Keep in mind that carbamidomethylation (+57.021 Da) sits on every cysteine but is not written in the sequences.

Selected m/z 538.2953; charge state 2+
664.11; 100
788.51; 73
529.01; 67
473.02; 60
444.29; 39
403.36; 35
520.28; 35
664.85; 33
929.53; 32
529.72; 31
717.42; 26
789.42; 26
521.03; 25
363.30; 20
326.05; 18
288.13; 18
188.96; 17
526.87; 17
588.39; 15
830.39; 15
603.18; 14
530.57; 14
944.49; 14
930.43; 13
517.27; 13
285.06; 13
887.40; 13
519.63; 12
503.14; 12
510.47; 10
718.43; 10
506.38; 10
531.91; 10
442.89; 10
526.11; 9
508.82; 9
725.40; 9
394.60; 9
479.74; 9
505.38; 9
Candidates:
* MGVAEDKVVK, probability 99%
Formula: C46H82N12O15S
Monoisotopic mass: 1074.5743 Da
Explained intensity: 49%
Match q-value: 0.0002
Order taken from the database: K7-V8
What each peak is:
664.11; 100 ?
788.51; 73 y7
529.01; 67 precursor-H2O(2+)
473.02; 60 y9(2+)
444.29; 39 y8(2+)
403.36; 35 ?
520.28; 35 ?
664.85; 33 ?
929.53; 32 b9
529.72; 31 ?
717.42; 26 y6
789.42; 26 y7 isotope
521.03; 25 ?
363.30; 20 ?
326.05; 18 ?
288.13; 18 b3
188.96; 17 b2
526.87; 17 ?
588.39; 15 y5
830.39; 15 b8
603.18; 14 b6
530.57; 14 ?
944.49; 14 y9
930.43; 13 b9 isotope
517.27; 13 ?
285.06; 13 ?
887.40; 13 y8
519.63; 12 ?
503.14; 12 ?
510.47; 10 ?
718.43; 10 y6 isotope
506.38; 10 ?
531.91; 10 ?
442.89; 10 ?
526.11; 9 ?
508.82; 9 ?
725.40; 9 ?
394.60; 9 ?
479.74; 9 ?
505.38; 9 ?

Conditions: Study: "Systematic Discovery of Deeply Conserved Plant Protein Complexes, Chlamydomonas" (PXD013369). Species of origin: Chlamydomonas reinhardtii. Conditions of this sample: run type: fraction series; strain: UTEX 2337 (cell wall-less); material: whole cells; extract: nuclear extract (CelLytic PN kit); method: size exclusion fractionation (BioSep-SEC-s4000), Orbitrap Fusion; fraction: 14. Protein cleavage by trypsin. Fragment tolerance: 0.5 m/z.